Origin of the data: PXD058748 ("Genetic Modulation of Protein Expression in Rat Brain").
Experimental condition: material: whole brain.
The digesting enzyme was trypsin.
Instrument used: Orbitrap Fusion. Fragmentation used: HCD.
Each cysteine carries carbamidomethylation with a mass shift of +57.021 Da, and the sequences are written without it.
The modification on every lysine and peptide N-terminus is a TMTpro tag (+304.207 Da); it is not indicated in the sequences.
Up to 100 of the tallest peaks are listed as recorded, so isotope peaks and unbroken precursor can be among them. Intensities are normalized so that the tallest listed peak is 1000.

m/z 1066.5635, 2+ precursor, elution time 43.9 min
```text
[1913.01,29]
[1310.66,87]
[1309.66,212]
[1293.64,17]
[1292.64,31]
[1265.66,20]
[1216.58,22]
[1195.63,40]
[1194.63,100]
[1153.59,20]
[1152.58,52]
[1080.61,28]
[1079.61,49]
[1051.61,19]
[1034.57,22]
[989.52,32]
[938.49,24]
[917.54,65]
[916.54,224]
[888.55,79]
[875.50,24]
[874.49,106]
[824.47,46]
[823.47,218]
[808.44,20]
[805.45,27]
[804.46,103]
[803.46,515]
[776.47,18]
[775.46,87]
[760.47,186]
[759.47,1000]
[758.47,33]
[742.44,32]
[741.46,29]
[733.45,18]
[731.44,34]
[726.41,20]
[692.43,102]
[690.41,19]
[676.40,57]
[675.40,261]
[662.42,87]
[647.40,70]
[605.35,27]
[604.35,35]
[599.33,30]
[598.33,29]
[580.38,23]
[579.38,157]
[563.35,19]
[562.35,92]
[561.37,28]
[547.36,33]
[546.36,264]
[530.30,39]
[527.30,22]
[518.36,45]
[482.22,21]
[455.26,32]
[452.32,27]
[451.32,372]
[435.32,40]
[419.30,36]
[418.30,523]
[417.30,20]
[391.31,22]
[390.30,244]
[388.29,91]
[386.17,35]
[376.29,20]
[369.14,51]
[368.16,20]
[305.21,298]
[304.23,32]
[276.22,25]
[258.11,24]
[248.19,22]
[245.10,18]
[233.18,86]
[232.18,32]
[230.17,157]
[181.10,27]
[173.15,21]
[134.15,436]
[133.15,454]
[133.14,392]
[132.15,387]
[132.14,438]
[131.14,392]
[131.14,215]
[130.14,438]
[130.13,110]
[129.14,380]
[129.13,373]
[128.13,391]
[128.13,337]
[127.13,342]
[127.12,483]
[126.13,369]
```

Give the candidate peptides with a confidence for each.
LQEQIYDDPM(ox)QK - 0.99

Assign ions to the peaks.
{"451.32": "y1", "579.38": "y2", "726.41": "y3", "823.47": "y4", "938.49": "y5", "1216.58": "y7", "418.30": "b1", "546.36": "b2", "675.40": "b3", "803.46": "b4", "916.54": "b5", "1079.61": "b6", "1194.63": "b7", "1309.66": "b8", "561.37": "y2-H2O", "562.35": "y2-NH3", "662.42": "y3-CH4SO", "759.47": "y4-CH4SO", "805.45": "y4-H2O", "874.49": "y5-CH4SO", "989.52": "y6-CH4SO", "1152.58": "y7-CH4SO", "1265.66": "y8-CH4SO", "1292.64": "b8-NH3", "390.30": "a1", "518.36": "a2", "647.40": "a3", "775.46": "a4", "888.55": "a5", "1051.61": "a6", "1034.57": "prec-CH4SO 2+", "245.10": "internal PM(ox)", "258.11": "internal QE", "368.16": "internal QEQ-H2O", "386.17": "internal QEQ", "305.21": "whole tag", "126.13": "reporter ion", "127.12": "reporter ion", "127.13": "reporter ion", "128.13": "reporter ion", "128.13": "reporter ion", "129.13": "reporter ion", "129.14": "reporter ion", "130.13": "reporter ion", "130.14": "reporter ion", "131.14": "reporter ion", "131.14": "reporter ion", "132.14": "reporter ion", "132.15": "reporter ion", "133.14": "reporter ion", "133.15": "reporter ion", "134.15": "reporter ion", "391.31": "a1 isotope", "419.30": "b1 isotope", "452.32": "y1 isotope", "547.36": "b2 isotope", "563.35": "y2-NH3 isotope", "580.38": "y2 isotope", "676.40": "b3 isotope", "760.47": "y4-CH4SO isotope", "776.47": "a4 isotope", "804.46": "b4 isotope", "824.47": "y4 isotope", "875.50": "y5-CH4SO isotope", "917.54": "b5 isotope", "1080.61": "b6 isotope", "1153.59": "y7-CH4SO isotope", "1195.63": "b7 isotope", "1293.64": "b8-NH3 isotope", "1310.66": "b8 isotope"}